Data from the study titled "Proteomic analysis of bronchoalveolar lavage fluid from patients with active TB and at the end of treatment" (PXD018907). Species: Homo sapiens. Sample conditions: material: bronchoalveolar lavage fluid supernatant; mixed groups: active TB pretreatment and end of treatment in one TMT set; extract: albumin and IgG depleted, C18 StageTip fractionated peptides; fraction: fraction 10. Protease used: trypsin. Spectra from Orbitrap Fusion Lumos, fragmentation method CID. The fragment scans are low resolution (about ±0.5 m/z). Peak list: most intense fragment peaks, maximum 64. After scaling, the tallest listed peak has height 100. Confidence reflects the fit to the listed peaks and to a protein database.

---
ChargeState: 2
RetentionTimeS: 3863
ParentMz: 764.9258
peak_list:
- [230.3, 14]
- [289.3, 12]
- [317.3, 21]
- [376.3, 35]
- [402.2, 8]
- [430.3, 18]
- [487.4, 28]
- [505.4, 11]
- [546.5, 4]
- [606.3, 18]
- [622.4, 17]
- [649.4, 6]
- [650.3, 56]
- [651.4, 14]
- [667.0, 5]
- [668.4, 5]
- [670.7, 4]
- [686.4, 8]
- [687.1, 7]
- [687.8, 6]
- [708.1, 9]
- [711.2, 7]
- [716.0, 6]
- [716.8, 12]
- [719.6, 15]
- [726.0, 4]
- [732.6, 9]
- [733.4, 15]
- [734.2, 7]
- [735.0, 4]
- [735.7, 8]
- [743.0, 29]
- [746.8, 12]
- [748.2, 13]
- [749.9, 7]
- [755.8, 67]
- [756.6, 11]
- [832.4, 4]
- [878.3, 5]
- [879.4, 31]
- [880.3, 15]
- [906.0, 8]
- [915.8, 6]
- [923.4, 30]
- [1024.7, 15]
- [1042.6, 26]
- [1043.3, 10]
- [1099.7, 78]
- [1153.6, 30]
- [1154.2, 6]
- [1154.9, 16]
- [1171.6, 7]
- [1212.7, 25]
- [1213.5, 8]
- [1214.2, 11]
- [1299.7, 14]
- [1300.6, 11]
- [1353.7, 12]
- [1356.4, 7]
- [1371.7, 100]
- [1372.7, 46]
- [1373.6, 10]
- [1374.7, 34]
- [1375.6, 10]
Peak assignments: 289.3 -> a1, 317.3 -> b1, 376.3 -> y1, 402.2 -> a2, 430.3 -> b2, 487.4 -> b3, 505.4 -> y2, 606.3 -> y3, 622.4 -> a4, 650.3 -> b4, 651.4 -> b4 M+1, 755.8 -> prec-H2O 2+, 879.4 -> y5, 880.3 -> y5 M+1, 923.4 -> b6, 1024.7 -> b7, 1042.6 -> y6, 1099.7 -> y7, 1153.6 -> b8, 1212.7 -> y8, 1213.5 -> y8 M+1
Peptide call: (tmt)-SIGYLC(cam)TEK(tmt) 99%
PTMs: a TMT 6/10/11-plex tag on the N-terminus, carbamidomethylation on C6 and a TMT 6/10/11-plex tag on K9; Monoisotopic mass: 1527.8373 Da; Share of listed intensity explained: 51%; Cleavages seen: 7 of 8; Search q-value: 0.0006; Source protein: Protein LEG1 homolog (LEG1, Q6P5S2)